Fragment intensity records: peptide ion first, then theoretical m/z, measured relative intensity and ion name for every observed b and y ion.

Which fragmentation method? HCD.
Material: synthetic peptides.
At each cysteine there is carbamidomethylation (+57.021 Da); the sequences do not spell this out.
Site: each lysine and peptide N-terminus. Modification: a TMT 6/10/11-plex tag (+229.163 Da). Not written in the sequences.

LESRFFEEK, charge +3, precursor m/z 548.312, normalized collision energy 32
343.254 ... 12.8 "b1",
358.219 ... 25.5 "b4++",
376.276 ... 29.8 "y1",
431.753 ... 4.3 "b5++",
472.297 ... 48.9 "b2",
505.318 ... 44.7 "y2",
559.329 ... 6.4 "b3",
569.808 ... 27.7 "b7++",
586.319 ... 100.0 "y7++",
634.361 ... 44.7 "y3",
650.840 ... 14.9 "y8++",
781.429 ... 21.3 "y4",
928.498 ... 17.0 "y5"

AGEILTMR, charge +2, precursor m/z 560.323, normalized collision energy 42
175.119 ... 100.0 "y1",
301.207 ... 15.0 "b1",
306.159 ... 11.0 "y2",
358.229 ... 10.0 "b2",
407.207 ... 11.0 "y3",
487.271 ... 95.0 "b3",
520.291 ... 11.0 "y4",
600.355 ... 90.0 "b4",
633.375 ... 22.0 "y5",
713.440 ... 44.0 "b5",
814.487 ... 18.0 "b6",
819.439 ... 17.0 "y7"

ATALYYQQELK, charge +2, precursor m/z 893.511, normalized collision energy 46
301.207 ... 59.0 "b1",
376.276 ... 28.0 "y1",
402.255 ... 86.0 "b2",
473.292 ... 100.0 "b3",
489.360 ... 13.0 "y2",
586.376 ... 63.0 "b4",
618.402 ... 5.0 "y3",
746.461 ... 2.0 "y4",
749.440 ... 22.0 "b5",
912.503 ... 4.0 "b6",
1040.561 ... 1.0 "b7"

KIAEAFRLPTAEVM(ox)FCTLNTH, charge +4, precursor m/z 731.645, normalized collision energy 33
156.077 ... 100.0 "y1",
257.124 ... 26.0 "y2",
294.218 ... 5.0 "b1++",
350.760 ... 3.0 "b2++",
371.167 ... 16.0 "y3",
386.278 ... 4.0 "b3++",
425.604 ... 4.0 "b7+++",
450.800 ... 5.0 "b4++",
484.251 ... 5.0 "y4",
486.318 ... 2.0 "b5++",
529.333 ... 2.0 "b10+++",
553.012 ... 2.0 "b11+++",
559.852 ... 2.0 "b6++",
585.299 ... 4.0 "y5",
596.026 ... 30.0 "b12+++",
629.049 ... 30.0 "b13+++",
637.903 ... 2.0 "b7++",
678.060 ... 41.0 "b14+++",
694.445 ... 3.0 "b8++",
745.330 ... 4.0 "y6",
780.427 ... 5.0 "b16+++",
814.109 ... 3.0 "b17+++",
829.014 ... 3.0 "b11++",
851.804 ... 1.0 "b18+++",
889.818 ... 2.0 "b19+++",
892.398 ... 5.0 "y7",
893.535 ... 18.0 "b12++",
923.501 ... 3.0 "b20+++",
943.069 ... 16.0 "b13++",
1016.587 ... 9.0 "b14++",
1039.434 ... 1.0 "y8",
1090.121 ... 4.0 "b15++",
1220.660 ... 2.0 "b17++"

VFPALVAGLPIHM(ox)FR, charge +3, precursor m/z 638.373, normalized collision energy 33
175.119 ... 2.0 "y1",
303.644 ... 8.0 "y4++",
322.187 ... 3.0 "y2",
329.239 ... 4.0 "b1",
360.187 ... 2.0 "y5++",
408.713 ... 55.0 "y6++",
469.223 ... 4.0 "y3",
476.307 ... 15.0 "b2",
493.766 ... 3.0 "y8++",
529.284 ... 7.0 "y9++",
578.818 ... 2.0 "y10++",
606.282 ... 15.0 "y4",
644.397 ... 57.0 "b4",
719.366 ... 6.0 "y5",
757.481 ... 100.0 "b5",
816.419 ... 72.0 "y6",
856.549 ... 14.0 "b6",
927.586 ... 6.0 "b7",
929.503 ... 2.0 "y7",
984.608 ... 35.0 "b8",
986.524 ... 14.0 "y8",
1057.561 ... 11.0 "y9",
1097.692 ... 8.0 "b9",
1156.630 ... 2.0 "y10"

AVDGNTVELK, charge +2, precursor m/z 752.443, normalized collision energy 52
301.207 ... 100.0 "b1",
376.276 ... 24.0 "y1",
400.276 ... 21.0 "b2",
489.360 ... 8.0 "y2",
515.303 ... 37.0 "b3",
572.324 ... 10.0 "b4",
618.402 ... 3.0 "y3",
686.367 ... 16.0 "b5",
717.471 ... 1.0 "y4",
787.415 ... 4.0 "b6"

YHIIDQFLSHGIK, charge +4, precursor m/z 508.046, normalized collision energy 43
265.650 ... 16.0 "b2++",
322.192 ... 7.0 "b3++",
342.224 ... 15.0 "y4++",
376.276 ... 40.0 "y1",
378.734 ... 4.0 "b4++",
385.740 ... 5.0 "y5++",
393.234 ... 47.0 "b1",
436.247 ... 15.0 "b5++",
442.282 ... 2.0 "y6++",
489.360 ... 16.0 "y2",
500.277 ... 8.0 "b6++",
515.816 ... 2.0 "y7++",
530.292 ... 100.0 "b2",
546.381 ... 59.0 "y3",
573.811 ... 1.0 "b7++",
579.845 ... 1.0 "y8++",
637.359 ... 3.0 "y9++",
643.377 ... 17.0 "b3",
683.440 ... 14.0 "y4",
756.461 ... 2.0 "b4",
770.472 ... 17.0 "y5",
871.488 ... 6.0 "b5",
883.556 ... 3.0 "y6",
999.546 ... 1.0 "b6",
1030.625 ... 2.0 "y7"

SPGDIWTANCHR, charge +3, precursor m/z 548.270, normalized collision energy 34
175.119 ... 11.0 "y1",
293.629 ... 3.0 "y4++",
312.178 ... 5.0 "y2",
317.202 ... 10.0 "b1",
329.148 ... 7.0 "y5++",
379.672 ... 8.0 "y6++",
471.276 ... 6.0 "b3",
472.209 ... 6.0 "y3",
472.711 ... 6.0 "y7++",
586.303 ... 100.0 "b4",
657.289 ... 40.0 "y5",
699.387 ... 59.0 "b5",
758.336 ... 54.0 "y6",
885.467 ... 5.0 "b6",
944.416 ... 14.0 "y7",
986.514 ... 2.0 "b7"

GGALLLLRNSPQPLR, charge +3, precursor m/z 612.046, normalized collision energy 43
175.119 ... 100.0 "y1",
287.192 ... 5.0 "b1",
288.203 ... 3.0 "y2",
305.687 ... 2.0 "y5++",
344.213 ... 11.0 "b2",
385.256 ... 29.0 "y3",
415.250 ... 54.0 "b3",
512.347 ... 11.0 "b8++",
513.314 ... 3.0 "y4",
528.334 ... 96.0 "b4",
540.817 ... 3.0 "y9++",
569.369 ... 13.0 "b9++",
597.359 ... 4.0 "y10++",
610.367 ... 25.0 "y5",
612.885 ... 33.0 "b10++",
641.418 ... 74.0 "b5",
653.901 ... 2.0 "y11++",
661.411 ... 4.0 "b11++",
697.399 ... 16.0 "y6",
710.443 ... 2.0 "y12++",
725.441 ... 29.0 "b12++",
754.502 ... 26.0 "b6",
773.967 ... 3.0 "b13++",
774.473 ... 4.0 "y14++",
811.442 ... 21.0 "y7",
830.509 ... 4.0 "b14++",
867.586 ... 5.0 "b7"

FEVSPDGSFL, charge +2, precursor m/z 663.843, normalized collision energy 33
132.102 ... 5.0 "y1",
279.170 ... 44.0 "y2",
377.239 ... 5.0 "b1",
506.281 ... 18.0 "b2",
605.350 ... 40.0 "b3",
635.304 ... 8.0 "y6",
692.382 ... 100.0 "b4",
722.336 ... 1.0 "y7",
904.461 ... 19.0 "b6",
961.483 ... 17.0 "b7",
1048.515 ... 47.0 "b8",
1195.583 ... 3.0 "b9"

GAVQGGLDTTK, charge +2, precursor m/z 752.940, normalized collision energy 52
287.192 ... 81.0 "b1",
358.229 ... 100.0 "b2",
376.276 ... 20.0 "y1",
457.297 ... 30.0 "b3",
477.323 ... 9.0 "y2",
578.371 ... 9.0 "y3",
585.356 ... 12.0 "b4",
642.377 ... 8.0 "b5",
693.398 ... 2.0 "y4",
699.399 ... 6.0 "b6",
812.483 ... 1.0 "b7",
920.525 ... 1.0 "y7",
927.510 ... 3.0 "b8"

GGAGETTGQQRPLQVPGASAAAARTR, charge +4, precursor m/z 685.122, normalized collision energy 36
175.119 ... 12.5 "y1",
514.783 ... 50.0 "y11++",
601.314 ... 25.0 "b5",
628.347 ... 25.0 "y13++",
636.828 ... 25.0 "b11++",
645.379 ... 12.5 "y6",
702.362 ... 12.5 "b6",
733.415 ... 62.5 "y15++",
741.897 ... 25.0 "b13++",
803.448 ... 25.0 "y8",
805.926 ... 100.0 "b14++",
855.460 ... 100.0 "b15++",
860.431 ... 25.0 "b8",
932.497 ... 12.5 "b17++",
1011.532 ... 37.5 "b19++",
1028.560 ... 25.0 "y11"